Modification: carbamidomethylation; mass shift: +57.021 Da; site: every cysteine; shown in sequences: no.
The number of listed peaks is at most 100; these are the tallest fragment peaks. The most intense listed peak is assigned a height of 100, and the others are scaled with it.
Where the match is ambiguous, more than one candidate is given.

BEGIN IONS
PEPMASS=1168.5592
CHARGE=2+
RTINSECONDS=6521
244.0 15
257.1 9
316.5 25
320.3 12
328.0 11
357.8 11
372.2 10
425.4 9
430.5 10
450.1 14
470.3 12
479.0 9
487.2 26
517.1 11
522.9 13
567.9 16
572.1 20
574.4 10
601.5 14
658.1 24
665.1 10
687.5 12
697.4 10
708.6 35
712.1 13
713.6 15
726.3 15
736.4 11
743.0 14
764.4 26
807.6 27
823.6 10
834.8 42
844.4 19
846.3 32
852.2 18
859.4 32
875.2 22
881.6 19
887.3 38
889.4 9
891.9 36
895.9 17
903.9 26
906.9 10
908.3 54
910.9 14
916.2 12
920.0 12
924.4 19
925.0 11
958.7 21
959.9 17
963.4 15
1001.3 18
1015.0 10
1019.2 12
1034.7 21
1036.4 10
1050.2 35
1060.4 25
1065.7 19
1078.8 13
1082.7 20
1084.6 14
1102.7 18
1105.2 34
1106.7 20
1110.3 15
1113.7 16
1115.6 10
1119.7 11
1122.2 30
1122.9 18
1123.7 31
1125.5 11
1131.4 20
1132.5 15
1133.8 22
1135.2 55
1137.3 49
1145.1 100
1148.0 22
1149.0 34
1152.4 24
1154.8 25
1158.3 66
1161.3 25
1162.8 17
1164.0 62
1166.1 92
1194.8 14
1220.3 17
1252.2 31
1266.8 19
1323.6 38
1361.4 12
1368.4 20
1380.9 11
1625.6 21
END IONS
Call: DQQDLIMAVGAELESFGQEGAK (90%)
Modifications: none | Mass error: +1.6 ppm
Identified fragments: b4 = 487.2, b7 = 844.4, y10 = 1065.7, b2 = 244.0, y11 = 1194.8, y7 = 736.4, b11-NH3 = 1125.5, y8 = 823.6, b3 = 372.2, y3-H2O = 257.1

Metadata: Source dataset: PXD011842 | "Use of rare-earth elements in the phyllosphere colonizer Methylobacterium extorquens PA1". Sample: Methylorubrum extorquens PA1. The sample: strain: PA1; material: bacterial cells; setting: in planta (Arabidopsis thaliana phyllosphere). Enzyme: trypsin. Mass spectrometer: Orbitrap Fusion. Fragmentation method: HCD. Fragment m/z values are accurate only to about 0.5.